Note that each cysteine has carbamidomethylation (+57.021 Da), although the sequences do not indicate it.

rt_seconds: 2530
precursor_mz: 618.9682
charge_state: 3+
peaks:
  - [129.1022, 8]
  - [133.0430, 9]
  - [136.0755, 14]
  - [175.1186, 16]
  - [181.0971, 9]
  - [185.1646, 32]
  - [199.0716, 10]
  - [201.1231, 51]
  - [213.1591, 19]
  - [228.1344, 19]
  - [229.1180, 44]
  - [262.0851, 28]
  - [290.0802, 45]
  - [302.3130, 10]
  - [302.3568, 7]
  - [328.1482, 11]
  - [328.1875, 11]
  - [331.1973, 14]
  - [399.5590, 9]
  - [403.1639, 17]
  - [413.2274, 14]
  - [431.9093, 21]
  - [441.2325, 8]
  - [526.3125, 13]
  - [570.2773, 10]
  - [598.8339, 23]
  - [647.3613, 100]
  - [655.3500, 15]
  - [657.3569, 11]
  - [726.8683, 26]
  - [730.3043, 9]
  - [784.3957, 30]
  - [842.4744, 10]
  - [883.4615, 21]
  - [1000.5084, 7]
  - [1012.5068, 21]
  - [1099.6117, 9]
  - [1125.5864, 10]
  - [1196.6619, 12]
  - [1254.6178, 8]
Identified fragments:
ion	m/z
y1	175.12
y3	413.23
y4	526.31
y5	655.35
y6	784.40
y7	883.46
y8	1012.51
y9	1125.59
y10	1254.62
y12 2+	726.87
b2	290.08
b3	403.16
b6	730.30
a1	133.04
a2	262.09
int(PTE)	328.15
int(ELPT)	441.23
int(PTELE)	570.28
Leading candidate: CELPTELEVEELTHR - near certain
Monoisotopic mass: 1853.8829 Da | Share of listed intensity explained: 41% | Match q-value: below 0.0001 | Source protein: Serine/threonine-protein phosphatase (QR46_3892, A0A132NQ17) | Taxon: Giardia duodenalis | Precursor neutral mass: 1853.883 Da | Residues whose order the peaks leave open: C1-E2, P4-T5, T13-H14

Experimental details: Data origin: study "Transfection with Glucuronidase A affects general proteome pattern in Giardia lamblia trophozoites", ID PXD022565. Species of origin: Giardia duodenalis assemblage B. Sample conditions: strain: WBC6; material: trophozoites; genotype: wild type (untransfected); medium: modified TYI-S-33. Cleavage enzyme: trypsin. For these measurements the instrument was Q Exactive HF and fragmentation was done by HCD.